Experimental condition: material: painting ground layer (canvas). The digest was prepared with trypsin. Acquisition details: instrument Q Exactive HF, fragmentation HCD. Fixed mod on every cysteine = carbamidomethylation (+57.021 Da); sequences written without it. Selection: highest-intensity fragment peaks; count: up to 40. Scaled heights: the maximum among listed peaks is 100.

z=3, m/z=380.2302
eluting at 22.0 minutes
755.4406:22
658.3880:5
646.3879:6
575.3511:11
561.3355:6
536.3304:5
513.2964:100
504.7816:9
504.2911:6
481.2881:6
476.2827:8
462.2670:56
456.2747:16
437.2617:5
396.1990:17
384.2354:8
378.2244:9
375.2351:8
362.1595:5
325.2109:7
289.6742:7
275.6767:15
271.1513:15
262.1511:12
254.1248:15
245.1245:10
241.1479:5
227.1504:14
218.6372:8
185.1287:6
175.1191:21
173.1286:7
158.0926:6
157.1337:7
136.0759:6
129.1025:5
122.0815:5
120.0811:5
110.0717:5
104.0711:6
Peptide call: INRPPVSISR [99%]
Modified residues: none; Molecular formula: C49H87N17O14; Calculated mass: 1137.6618 Da; Mass error: +6.1 ppm; Source protein: Predicted protein (F2DPH9); Location: 56-65; Order not fixed by the main ion series: none
Peak identities: 513.2964 (y9++) | 462.2670 (y4+) | 755.4406 (y7+) | 175.1191 (y1+) | 456.2747 (y8++) | 271.1513 (internal-NR) | 262.1511 (y2+) | 245.1245 (y2-NH3+) | 378.2244 (y7++) | 504.7816 (y9-NH3++) | 384.2354 (b3+) | 375.2351 (y3+) | 289.6742 (b5++) | 158.0926 (y1-NH3+) | 504.2911 (y9-H2O++) | 561.3355 (y5+) | 481.2881 (b4+) | 658.3880 (y6+) | 241.1479 (b4++)